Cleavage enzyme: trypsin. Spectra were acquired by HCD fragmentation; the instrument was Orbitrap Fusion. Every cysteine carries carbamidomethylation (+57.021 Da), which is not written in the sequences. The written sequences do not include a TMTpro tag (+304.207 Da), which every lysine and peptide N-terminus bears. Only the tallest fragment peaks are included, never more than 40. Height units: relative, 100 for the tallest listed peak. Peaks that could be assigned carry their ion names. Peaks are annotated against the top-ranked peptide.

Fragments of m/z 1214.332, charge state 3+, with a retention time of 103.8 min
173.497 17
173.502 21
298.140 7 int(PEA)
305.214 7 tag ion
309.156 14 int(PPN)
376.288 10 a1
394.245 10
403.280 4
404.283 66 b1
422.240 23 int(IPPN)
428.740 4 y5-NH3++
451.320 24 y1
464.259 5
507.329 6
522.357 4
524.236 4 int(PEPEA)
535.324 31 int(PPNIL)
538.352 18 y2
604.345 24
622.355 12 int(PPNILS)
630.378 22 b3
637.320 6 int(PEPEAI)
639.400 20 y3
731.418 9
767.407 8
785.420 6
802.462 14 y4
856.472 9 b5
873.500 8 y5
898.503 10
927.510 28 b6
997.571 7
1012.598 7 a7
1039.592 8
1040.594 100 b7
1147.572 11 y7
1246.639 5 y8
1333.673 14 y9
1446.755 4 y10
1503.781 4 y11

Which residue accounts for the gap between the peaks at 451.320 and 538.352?
The gap is 87.032, which matches serine (S), residue mass 87.032.

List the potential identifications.
VPEPEAIPPNILSYLVTGISVNCAYTSK
Reliability: very strong, 99%
Lower-ranked matches: none

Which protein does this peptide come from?
Plasma membrane calcium-transporting ATPase 1 (Atp2b1, P11505), residues 500 to 527.